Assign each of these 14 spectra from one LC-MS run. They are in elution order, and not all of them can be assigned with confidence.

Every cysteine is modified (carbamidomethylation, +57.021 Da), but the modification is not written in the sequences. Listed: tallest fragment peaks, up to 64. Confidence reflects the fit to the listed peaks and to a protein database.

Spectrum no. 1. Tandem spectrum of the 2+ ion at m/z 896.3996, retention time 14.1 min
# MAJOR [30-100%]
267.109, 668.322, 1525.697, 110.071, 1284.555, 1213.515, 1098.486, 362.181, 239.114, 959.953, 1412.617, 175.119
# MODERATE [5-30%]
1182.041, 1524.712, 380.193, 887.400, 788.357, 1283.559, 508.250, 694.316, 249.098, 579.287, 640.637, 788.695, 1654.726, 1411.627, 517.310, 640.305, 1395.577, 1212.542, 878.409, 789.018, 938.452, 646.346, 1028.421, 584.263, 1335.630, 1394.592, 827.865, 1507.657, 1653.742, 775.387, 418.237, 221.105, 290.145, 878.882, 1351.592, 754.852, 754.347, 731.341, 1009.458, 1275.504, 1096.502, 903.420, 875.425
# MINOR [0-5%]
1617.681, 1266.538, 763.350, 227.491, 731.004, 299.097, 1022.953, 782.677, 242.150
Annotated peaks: {"175.119": "y1 +R", "290.145": "y2 +D", "418.237": "y3 +K", "517.310": "y4 +V", "646.346": "y5 +E", "775.387": "y6 +E", "938.452": "y7 +Y", "1098.486": "y8 +C", "1213.515": "y9 +N(deam)", "1284.555": "y10 +A", "1412.617": "y11 +Q", "1525.697": "y12 +L", "763.350": "y12^2", "1654.726": "y13 +E", "827.865": "y13^2", "267.109": "b2 +HE", "380.193": "b3 +L", "508.250": "b4 +Q", "579.287": "b5 +A", "694.316": "b6 +N(deam)", "1275.504": "b10", "1617.681": "b13 +VKD", "1266.538": "y10-H2O", "1394.592": "y11-H2O", "1395.577": "y11-NH3", "1507.657": "y12-H2O", "754.347": "y12-H2O^2", "249.098": "b2-H2O", "362.181": "b3-H2O", "239.114": "a2", "887.400": "precursor-H2O^2", "242.150": "int(LQ)", "110.071": "Imm-H", "754.852": "y12-H2O^2 M+1"}
ID: HELQAN(deam)CYEEVKDR - high, 99%
Backbone bonds with an ion: 13 of 13
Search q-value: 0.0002
Neutral mass: 1790.785 Da
Residues whose order the peaks leave open: none

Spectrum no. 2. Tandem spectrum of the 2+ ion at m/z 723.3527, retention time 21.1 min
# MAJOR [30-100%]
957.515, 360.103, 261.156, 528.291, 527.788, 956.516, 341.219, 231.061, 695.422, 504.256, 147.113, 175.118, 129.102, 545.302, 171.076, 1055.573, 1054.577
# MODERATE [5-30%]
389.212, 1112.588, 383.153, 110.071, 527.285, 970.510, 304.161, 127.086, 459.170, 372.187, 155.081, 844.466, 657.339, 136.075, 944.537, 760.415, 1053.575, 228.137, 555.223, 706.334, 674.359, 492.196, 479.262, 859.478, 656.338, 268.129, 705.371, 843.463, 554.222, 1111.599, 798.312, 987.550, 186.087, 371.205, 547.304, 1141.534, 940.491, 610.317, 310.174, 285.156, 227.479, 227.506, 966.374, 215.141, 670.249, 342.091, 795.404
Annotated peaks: {"147.113": "y1 +K", "310.174": "y2 +Y", "504.256": "y4 +GH", "760.415": "y6 +VR(cit)", "859.478": "y7 +V", "987.550": "y8 +Q", "231.061": "b2 +DD", "360.103": "b3 +E", "459.170": "b4 +V", "129.102": "y1-H2O", "970.510": "y8-NH3", "657.339": "y11-NH3^2", "342.091": "b3-H2O", "110.071": "Imm-H", "136.075": "Imm-Y"}
ID: DDEVQVVR(cit)GHYK - fairly high, 90%
Backbone bonds with an ion: 8 of 11
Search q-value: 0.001
Neutral mass: 1444.691 Da
Residues whose order the peaks leave open: V7-R8, G9-H10

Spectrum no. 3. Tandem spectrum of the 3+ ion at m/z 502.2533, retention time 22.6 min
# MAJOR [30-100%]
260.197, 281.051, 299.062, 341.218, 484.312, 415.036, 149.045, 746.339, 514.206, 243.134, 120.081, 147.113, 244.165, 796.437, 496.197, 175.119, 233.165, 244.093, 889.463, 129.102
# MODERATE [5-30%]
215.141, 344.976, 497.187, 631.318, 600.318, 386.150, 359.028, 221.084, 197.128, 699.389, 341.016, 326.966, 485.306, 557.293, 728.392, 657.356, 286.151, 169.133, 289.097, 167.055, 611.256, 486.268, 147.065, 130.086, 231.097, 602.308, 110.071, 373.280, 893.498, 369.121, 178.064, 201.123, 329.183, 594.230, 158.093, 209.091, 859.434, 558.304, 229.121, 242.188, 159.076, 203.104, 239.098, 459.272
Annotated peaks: {"147.113": "y1 +K", "244.165": "y2 +P", "341.218": "y3 +P", "600.318": "y5 +VC", "699.389": "y6 +V", "796.437": "y7 +P", "893.498": "y8 +P", "386.150": "b3 +QPC", "514.206": "b4 +Q", "611.256": "b5 +P", "129.102": "y1-H2O", "130.086": "y1-NH3", "631.318": "y11-NH3^2", "209.091": "b2-NH3", "369.121": "b3-NH3", "496.197": "b4-H2O", "497.187": "b4-NH3", "594.230": "b5-NH3"}
ID: QPCQPPPVVCPPK selected as M+1 - high, 99%
Backbone bonds with an ion: 9 of 12
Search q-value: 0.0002
Neutral mass: 1503.738 Da (M+1 peak)
Residues whose order the peaks leave open: Q1-C3, V9-C10

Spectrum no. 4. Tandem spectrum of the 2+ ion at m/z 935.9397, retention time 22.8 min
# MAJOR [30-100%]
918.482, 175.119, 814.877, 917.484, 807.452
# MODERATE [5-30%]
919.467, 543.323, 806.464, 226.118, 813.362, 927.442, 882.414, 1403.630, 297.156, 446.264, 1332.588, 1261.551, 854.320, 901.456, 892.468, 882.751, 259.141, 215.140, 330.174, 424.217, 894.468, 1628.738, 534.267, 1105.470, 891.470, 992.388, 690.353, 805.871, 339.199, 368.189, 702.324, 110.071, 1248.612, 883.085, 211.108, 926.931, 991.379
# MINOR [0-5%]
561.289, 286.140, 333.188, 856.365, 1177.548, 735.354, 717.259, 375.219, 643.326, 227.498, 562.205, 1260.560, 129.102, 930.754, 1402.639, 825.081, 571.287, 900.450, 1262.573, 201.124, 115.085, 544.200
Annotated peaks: {"717.259": "y5", "854.320": "y6 +H", "991.379": "y7 +H", "1260.560": "y10 +GVL", "1402.639": "y12 +AA", "129.102": "y1-H2O", "805.871": "y14-NH3^2", "215.140": "a2", "926.931": "precursor-NH3^2", "110.071": "Imm-H", "992.388": "y7 M+1"}
ID: ELPQAAGVLHHCCSYK selected as M+1 - low, 55%; ELPQ(deam)AAGVLHHCCSYK - very low, 25%
Neutral mass: 1869.865 Da (M+1 peak)

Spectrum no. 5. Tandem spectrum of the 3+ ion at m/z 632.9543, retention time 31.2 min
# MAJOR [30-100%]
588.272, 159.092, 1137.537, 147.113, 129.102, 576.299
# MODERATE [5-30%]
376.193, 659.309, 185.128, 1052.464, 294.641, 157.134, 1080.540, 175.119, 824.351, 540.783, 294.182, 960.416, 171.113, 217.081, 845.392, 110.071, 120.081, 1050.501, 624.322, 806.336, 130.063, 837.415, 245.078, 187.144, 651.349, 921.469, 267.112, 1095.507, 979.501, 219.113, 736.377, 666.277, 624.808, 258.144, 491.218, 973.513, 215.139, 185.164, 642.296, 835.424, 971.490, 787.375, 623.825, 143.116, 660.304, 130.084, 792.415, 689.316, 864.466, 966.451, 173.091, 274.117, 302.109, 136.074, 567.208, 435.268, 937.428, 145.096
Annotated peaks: {"175.119": "y1 +R", "376.193": "y3 +SN", "491.218": "y4 +D", "588.272": "y5 +P", "294.641": "y5^2", "659.309": "y6 +A", "845.392": "y7 +W", "960.416": "y8 +D", "267.112": "b2 +EH", "567.208": "b5 +N(deam)GQ", "666.277": "b6 +V", "824.351": "b8 +TG", "937.428": "b9 +I", "1052.464": "b10 +D", "806.336": "b8-H2O", "258.144": "int(VTG)", "110.071": "Imm-H", "159.092": "Imm-W"}
ID: EHN(deam)GQVTGIDWAPDSNR - fairly high, 90%
Backbone bonds with an ion: 11 of 16
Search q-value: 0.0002
Neutral mass: 1895.841 Da
Residues whose order the peaks leave open: E1-H2, N3-Q5, T7-G8, S15-N16

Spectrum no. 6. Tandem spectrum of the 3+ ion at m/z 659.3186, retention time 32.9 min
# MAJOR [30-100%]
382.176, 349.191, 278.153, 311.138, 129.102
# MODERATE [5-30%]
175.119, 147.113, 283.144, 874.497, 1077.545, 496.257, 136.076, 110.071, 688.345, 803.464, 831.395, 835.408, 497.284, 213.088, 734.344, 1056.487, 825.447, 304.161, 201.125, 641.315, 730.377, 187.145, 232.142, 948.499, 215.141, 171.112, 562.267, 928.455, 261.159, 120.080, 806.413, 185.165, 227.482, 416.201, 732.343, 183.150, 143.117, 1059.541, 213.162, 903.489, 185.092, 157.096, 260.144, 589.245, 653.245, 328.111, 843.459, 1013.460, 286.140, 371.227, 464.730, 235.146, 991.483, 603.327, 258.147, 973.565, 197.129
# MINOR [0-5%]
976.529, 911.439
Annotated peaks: {"175.119": "y1 +R", "304.161": "y2 +E", "732.343": "y6", "730.377": "b8", "843.459": "b9 +L", "641.315": "b7-H2O", "825.447": "b9-H2O"}
ID: KAEATASALVDADADLEER selected as M+1 - medium, 65%
Neutral mass: 1974.934 Da (M+1 peak)

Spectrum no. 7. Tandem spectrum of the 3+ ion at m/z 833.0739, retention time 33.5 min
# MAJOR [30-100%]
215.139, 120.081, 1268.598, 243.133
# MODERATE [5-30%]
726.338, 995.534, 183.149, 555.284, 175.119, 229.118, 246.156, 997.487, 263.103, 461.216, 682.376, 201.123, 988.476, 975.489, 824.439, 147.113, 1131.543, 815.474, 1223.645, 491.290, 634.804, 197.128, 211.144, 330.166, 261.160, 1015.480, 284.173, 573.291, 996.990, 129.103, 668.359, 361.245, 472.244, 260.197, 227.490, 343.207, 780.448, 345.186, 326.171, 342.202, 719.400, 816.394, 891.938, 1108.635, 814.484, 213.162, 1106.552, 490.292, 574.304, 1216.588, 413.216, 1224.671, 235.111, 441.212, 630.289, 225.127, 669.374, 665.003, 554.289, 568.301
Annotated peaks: {"147.113": "y1 +K", "284.173": "y2 +H", "413.216": "y3 +E", "726.338": "y6 +PTD", "1131.543": "y10", "1268.598": "y11 +H", "634.804": "y11^2", "891.938": "y15^2", "996.990": "y17^2 +PI", "243.133": "b2 +EL", "129.103": "y1-H2O", "988.476": "y17-NH3^2", "225.127": "b2-H2O", "215.139": "a2", "326.171": "int(DPI)", "568.301": "int(PIIED)", "120.081": "Imm-F", "997.487": "y17^2 M+1"}
ID: ELFDPIIEDR(cit)HGGYKPTDEHK - low, 40%
Neutral mass: 2496.200 Da

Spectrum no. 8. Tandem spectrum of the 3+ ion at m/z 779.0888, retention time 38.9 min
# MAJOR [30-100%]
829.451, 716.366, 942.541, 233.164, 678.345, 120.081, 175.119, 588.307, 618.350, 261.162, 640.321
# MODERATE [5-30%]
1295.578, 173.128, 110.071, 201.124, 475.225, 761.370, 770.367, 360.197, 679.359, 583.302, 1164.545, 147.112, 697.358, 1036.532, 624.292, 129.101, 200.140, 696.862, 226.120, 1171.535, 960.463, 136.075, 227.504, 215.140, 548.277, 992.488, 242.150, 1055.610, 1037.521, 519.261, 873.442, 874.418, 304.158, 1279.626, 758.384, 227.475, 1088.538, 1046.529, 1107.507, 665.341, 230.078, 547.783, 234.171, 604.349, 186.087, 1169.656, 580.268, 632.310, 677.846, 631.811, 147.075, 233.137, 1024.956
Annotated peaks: {"175.119": "y1 +R", "360.197": "y3 +NA", "475.225": "y4 +D", "588.307": "y5 +I", "716.366": "y6 +Q", "829.451": "y7 +L", "942.541": "y8 +L", "1055.610": "y9 +L", "1169.656": "y10 +N", "547.783": "b10^2", "583.302": "b11^2 +A", "1279.626": "b12 +N", "640.321": "b12^2", "696.862": "b13^2 +L", "226.120": "b2-NH3", "631.811": "b12-NH3^2", "1036.532": "b19-NH3^2", "110.071": "Imm-H", "632.310": "b12-NH3^2 M+1", "697.358": "b13^2 M+1"}
ID: NKIHTATVDNANLLLQIDNAR selected as M+1 - high, 99%
Backbone bonds with an ion: 10 of 20
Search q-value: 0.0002
Neutral mass: 2334.245 Da (M+1 peak)
Residues whose order the peaks leave open: N1-N10, N19-A20

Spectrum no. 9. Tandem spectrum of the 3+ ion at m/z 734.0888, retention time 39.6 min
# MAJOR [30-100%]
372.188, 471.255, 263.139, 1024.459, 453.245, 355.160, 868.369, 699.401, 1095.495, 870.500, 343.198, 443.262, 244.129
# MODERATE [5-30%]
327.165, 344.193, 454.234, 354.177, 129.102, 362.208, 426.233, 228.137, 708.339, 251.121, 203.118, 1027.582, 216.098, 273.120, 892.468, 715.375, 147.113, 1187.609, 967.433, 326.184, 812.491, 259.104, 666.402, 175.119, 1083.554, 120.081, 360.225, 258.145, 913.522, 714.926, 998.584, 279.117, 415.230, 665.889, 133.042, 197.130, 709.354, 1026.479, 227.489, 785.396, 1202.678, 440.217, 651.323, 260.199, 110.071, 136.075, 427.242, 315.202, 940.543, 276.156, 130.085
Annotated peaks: -
ID: unknown
Neutral mass: 2199.245 Da

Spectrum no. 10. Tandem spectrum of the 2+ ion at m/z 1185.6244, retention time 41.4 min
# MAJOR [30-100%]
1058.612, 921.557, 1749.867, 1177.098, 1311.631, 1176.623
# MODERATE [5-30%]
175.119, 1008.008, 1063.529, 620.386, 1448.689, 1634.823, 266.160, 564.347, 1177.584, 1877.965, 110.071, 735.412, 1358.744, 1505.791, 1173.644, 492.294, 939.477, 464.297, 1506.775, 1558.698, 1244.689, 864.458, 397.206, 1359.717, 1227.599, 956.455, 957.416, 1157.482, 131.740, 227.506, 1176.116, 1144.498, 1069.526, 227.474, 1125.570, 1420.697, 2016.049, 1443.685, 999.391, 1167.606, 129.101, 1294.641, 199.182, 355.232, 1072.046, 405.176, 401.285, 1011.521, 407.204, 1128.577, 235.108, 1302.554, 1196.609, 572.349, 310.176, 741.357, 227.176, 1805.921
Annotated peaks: {"175.119": "y1 +R", "401.285": "y3 +II", "564.347": "y4 +Y", "921.557": "y7 +PFI", "1058.612": "y8 +H", "1173.644": "y9 +D", "1244.689": "y10 +A", "1358.744": "y11 +N", "1505.791": "y12 +F", "1634.823": "y13 +E", "1749.867": "y14 +D", "1877.965": "y15 +K", "939.477": "y15^2", "1008.008": "y16^2 +H", "1072.046": "y17^2 +Q", "1128.577": "y18^2 +L", "227.176": "b2 +IL", "355.232": "b3 +Q", "492.294": "b4 +H", "620.386": "b5 +K", "735.412": "b6 +D", "864.458": "b7 +E", "1011.521": "b8 +F", "1125.570": "b9 +N", "1196.609": "b10 +A", "1311.631": "b11 +D", "1448.689": "b12 +H", "1805.921": "b15 +PFI", "1063.529": "y17-NH3^2", "199.182": "a2", "464.297": "a4", "1420.697": "a12", "1176.116": "precursor-H2O^2", "1176.623": "precursor-NH3^2", "266.160": "int(HK)", "110.071": "Imm-H"}
ID: ILQHKDEFNADHPFIYIIR selected as M+1 - high, 99%
Backbone bonds with an ion: 15 of 18
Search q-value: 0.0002
Neutral mass: 2369.234 Da (M+1 peak)
Residues whose order the peaks leave open: P13-I15

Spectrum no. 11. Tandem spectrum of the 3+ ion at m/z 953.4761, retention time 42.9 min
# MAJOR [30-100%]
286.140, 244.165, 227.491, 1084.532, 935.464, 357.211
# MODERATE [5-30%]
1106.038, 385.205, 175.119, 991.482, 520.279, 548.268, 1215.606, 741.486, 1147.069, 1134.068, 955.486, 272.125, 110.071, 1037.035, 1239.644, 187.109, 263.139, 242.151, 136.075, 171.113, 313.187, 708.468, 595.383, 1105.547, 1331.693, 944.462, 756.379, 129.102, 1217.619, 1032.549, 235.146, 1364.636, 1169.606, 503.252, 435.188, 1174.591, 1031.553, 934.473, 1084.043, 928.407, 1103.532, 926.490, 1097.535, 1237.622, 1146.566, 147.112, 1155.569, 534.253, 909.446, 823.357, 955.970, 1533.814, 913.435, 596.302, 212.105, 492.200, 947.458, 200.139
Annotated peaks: {"147.112": "y1 +K", "244.165": "y2 +P", "1032.549": "y10", "1169.606": "y11 +H", "1533.814": "y14 +HRA", "955.486": "y18^2", "1105.547": "y21^2 +NDA", "171.113": "b2 +LG", "286.140": "b3 +D", "385.205": "b4 +V", "548.268": "b5 +Y", "947.458": "b9", "129.102": "y1-H2O", "1146.566": "y22-NH3^2", "1106.038": "b21-H2O^2", "357.211": "a4", "520.279": "a5", "272.125": "int(GDV)", "435.188": "int(GDVY)", "110.071": "Imm-H", "136.075": "Imm-Y", "1147.069": "y22-NH3^2 M+1"}
ID: LGDVYVNDAFGTAHRAHSSMVGVN(deam)LPK selected as M+2 - low, 55%; LGDVYVN(deam)DAFGTAHRAHSSMVGVNLPK selected as M+2 - very low, 35%
Neutral mass: 2857.406 Da (M+2 peak)

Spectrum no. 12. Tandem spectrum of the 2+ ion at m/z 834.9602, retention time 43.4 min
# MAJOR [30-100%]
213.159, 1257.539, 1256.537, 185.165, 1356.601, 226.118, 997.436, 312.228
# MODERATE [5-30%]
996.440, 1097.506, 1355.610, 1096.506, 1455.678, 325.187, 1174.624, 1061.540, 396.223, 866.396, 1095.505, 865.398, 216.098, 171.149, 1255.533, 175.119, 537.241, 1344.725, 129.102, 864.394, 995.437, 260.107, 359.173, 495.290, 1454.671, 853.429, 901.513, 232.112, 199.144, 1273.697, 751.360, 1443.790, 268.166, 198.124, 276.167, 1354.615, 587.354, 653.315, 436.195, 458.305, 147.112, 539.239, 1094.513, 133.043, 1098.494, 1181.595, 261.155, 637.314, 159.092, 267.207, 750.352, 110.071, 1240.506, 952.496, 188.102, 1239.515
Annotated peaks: {"147.112": "y1 +K", "261.155": "y2 +N", "587.354": "y6", "901.513": "y10", "1061.540": "y11 +C", "1174.624": "y12 +I", "1273.697": "y13 +V", "1344.725": "y14 +A", "1443.790": "y15 +V", "226.118": "b2 +PQ", "325.187": "b3 +V", "396.223": "b4 +A", "495.290": "b5 +V", "129.102": "y1-H2O", "198.124": "a2", "133.043": "Imm-C(cam)"}
ID: PQVAVICGSGLGGLVNK - high, 99%
Backbone bonds with an ion: 9 of 16
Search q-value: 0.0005
Neutral mass: 1667.906 Da
Residues whose order the peaks leave open: P1-Q2, G8-L11, G12-V15

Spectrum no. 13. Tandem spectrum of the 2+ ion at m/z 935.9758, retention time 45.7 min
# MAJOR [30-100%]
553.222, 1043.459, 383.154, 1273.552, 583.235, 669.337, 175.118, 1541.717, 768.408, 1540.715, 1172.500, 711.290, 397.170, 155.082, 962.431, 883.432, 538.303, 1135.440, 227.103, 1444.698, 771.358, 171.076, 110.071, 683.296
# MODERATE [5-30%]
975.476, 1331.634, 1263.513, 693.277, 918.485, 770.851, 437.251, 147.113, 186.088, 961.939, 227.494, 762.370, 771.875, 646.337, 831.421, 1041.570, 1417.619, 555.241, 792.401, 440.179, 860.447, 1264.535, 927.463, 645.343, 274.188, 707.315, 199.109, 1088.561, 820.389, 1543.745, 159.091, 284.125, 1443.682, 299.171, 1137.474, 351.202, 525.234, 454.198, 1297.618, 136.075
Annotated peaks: {"175.118": "y1 +R", "860.447": "y7", "975.476": "y8 +N(deam)", "1088.561": "y9 +L", "1331.634": "y11 +DQ", "186.088": "b2 +AN", "299.171": "b3 +L", "927.463": "precursor-NH3^2"}
ID: ANLQIDQLN(deam)TDLNLER - fairly high, 85%
Backbone bonds with an ion: 7 of 15
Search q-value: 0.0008
Neutral mass: 1869.937 Da
Residues whose order the peaks leave open: A1-N2, Q4-I5, D6-Q7, T10-E15

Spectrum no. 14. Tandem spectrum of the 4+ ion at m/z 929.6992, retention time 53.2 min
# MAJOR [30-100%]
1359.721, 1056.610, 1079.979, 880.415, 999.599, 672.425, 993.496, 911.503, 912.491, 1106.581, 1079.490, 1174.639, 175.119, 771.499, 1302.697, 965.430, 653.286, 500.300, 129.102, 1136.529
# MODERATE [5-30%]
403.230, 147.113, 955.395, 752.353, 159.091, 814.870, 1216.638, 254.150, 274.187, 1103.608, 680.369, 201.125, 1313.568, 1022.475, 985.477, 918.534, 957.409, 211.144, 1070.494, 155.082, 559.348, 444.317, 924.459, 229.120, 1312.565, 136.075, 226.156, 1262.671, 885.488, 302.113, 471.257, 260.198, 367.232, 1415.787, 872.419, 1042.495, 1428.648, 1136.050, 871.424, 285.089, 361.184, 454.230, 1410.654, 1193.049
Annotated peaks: {"147.113": "y1 +K", "260.198": "y2 +I", "444.317": "y4 +AL", "559.348": "y5 +D", "672.425": "y6 +L", "771.499": "y7 +V", "999.599": "y9 +PM", "500.300": "y9^2", "1056.610": "y10 +G", "1216.638": "y11 +C", "302.113": "b2 +WD", "965.430": "b16^2", "1079.490": "b18^2 +ID", "1193.049": "b20^2 +LN", "129.102": "y1-H2O", "1070.494": "b18-H2O^2", "136.075": "Imm-Y", "159.091": "Imm-W"}
ID: WDPDKTGDKPHMQTYEIDLNNCGPMVLDALIK selected as M+1 - fairly high, 85%
Backbone bonds with an ion: 13 of 31
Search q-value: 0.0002
Neutral mass: 3714.768 Da (M+1 peak)
Residues whose order the peaks leave open: W1-D2, P3-E16, I17-D18, L19-N20, P24-M25, A29-L30

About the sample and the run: Taxon: Bos taurus. Sample conditions: strain: Holstein; material: rumen epithelium. Protein cleavage by trypsin. The instrument was Q Exactive HF, and the fragmentation method was HCD.